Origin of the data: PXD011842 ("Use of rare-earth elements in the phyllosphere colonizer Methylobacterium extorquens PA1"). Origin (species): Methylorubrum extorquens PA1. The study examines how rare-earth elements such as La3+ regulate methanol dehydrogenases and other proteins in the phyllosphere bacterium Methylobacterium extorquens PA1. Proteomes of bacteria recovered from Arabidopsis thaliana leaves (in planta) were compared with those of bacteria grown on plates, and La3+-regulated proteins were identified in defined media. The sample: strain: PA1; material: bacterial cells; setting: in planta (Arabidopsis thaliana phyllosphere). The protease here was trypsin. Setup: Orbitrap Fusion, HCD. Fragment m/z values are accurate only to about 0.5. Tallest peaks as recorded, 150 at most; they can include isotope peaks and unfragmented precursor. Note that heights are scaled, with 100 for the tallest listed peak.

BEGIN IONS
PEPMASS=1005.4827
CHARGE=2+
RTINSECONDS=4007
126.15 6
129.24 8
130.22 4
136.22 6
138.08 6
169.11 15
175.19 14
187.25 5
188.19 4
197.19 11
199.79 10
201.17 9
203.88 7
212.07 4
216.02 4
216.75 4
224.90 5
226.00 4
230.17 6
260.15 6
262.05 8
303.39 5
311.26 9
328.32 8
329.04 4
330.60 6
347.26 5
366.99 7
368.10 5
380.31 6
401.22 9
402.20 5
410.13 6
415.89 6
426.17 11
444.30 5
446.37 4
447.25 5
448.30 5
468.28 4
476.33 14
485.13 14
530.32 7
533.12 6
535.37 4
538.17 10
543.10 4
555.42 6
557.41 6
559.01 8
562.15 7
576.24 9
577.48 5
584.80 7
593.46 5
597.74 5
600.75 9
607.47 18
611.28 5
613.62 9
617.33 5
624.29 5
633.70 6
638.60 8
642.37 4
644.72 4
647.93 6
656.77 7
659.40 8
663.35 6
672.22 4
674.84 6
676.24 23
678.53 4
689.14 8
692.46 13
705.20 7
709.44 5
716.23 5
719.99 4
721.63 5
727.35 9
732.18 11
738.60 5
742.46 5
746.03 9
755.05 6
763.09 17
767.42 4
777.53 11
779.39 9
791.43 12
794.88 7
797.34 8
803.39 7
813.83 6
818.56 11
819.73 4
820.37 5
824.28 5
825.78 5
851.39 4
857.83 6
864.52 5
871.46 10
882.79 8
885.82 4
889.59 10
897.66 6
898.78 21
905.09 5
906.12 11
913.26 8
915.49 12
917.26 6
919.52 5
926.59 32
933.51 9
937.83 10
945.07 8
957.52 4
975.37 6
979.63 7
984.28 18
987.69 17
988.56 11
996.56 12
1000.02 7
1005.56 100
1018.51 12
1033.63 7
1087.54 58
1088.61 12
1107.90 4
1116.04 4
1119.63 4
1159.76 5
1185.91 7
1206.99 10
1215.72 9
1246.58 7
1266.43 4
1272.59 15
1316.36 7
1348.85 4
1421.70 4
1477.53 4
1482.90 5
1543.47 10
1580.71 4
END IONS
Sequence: TVYGGFLGGAPAGAVSEEDGR (90%)
PTMs: none; Chemical formula: C87H132N24O31; Monoisotopic mass: 2008.9490 Da; Matched intensity: 17%; Backbone bonds with an ion: 10 of 20; Protein: Uncharacterized protein (TK0001_4894, A0A2N9AVW6); Position in protein: 62-82; Organism: Methylorubrum extorquens; Order not shown by the fragments: T1-V2, Y3-L7, G9-A10, P11-A12, G13-A14, S16-E17, D19-G20
Matched peaks:
m/z 175.19: y(1)
m/z 347.26: y(3)
m/z 476.33: y(4)
m/z 692.46: y(6)
m/z 791.43: y(7)
m/z 919.52: y(9)
m/z 1087.54: y(11)
m/z 1215.72: y(13)
m/z 1272.59: y(14)
m/z 201.17: b(2)
m/z 535.37: y(11)-H2O^2
m/z 607.47: b(6)-H2O
m/z 777.53: b(8)-H2O
m/z 767.42: a(8)
m/z 996.56: precursor-H2O^2
m/z 136.22: Y immonium
m/z 1088.61: y(11) 13C